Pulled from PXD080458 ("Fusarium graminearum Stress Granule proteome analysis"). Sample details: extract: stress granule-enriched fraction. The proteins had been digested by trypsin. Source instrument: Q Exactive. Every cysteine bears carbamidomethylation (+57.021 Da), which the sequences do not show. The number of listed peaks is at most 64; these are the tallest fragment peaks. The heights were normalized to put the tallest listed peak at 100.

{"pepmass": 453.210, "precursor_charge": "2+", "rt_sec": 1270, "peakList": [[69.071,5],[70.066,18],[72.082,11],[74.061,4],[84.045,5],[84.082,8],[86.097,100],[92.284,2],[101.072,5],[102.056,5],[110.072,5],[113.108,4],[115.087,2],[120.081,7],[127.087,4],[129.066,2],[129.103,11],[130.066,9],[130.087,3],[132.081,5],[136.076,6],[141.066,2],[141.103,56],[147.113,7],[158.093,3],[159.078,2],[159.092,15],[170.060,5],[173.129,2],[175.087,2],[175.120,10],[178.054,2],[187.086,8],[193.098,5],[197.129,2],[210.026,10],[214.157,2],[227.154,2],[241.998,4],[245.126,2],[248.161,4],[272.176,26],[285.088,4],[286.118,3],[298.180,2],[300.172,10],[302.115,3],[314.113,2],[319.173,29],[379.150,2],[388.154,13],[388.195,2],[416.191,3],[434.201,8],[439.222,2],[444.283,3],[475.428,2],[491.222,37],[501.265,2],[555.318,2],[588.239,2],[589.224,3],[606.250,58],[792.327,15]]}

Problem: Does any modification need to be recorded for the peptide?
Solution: Yes - deamidation on N5.

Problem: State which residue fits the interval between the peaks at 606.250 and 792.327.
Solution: The two peaks differ by 186.077; this matches tryptophan (W), residue mass 186.079.

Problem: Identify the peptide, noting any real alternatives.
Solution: IWDGN(+0.98)GSR
Estimated confidence: 99%

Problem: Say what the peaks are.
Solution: 86.097 Imm-L/I | 158.093 y1-NH3 | 159.092 Imm-W | 175.120 y1 | 245.126 y2-NH3 | 272.176 a2 | 300.172 b2 | 302.115 internal-WD | 319.173 y3 | 388.154 y7-NH3++ | 416.191 y4-H2O | 434.201 y4 | 491.222 y5 | 588.239 y6-H2O | 589.224 y6-NH3 | 606.250 y6 | 792.327 y7

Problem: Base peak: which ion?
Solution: Assignment for m/z 86.097: Imm-L/I, i.e. the immonium ion of leucine or isoleucine.

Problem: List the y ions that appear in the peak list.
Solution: y1, y3, y4, y5, y6 and y7.

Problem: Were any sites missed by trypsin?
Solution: No site was missed.

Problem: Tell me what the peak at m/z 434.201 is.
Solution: m/z 434.201 is identified as y4, representing the last 4 residues (NGSR), charge 1+.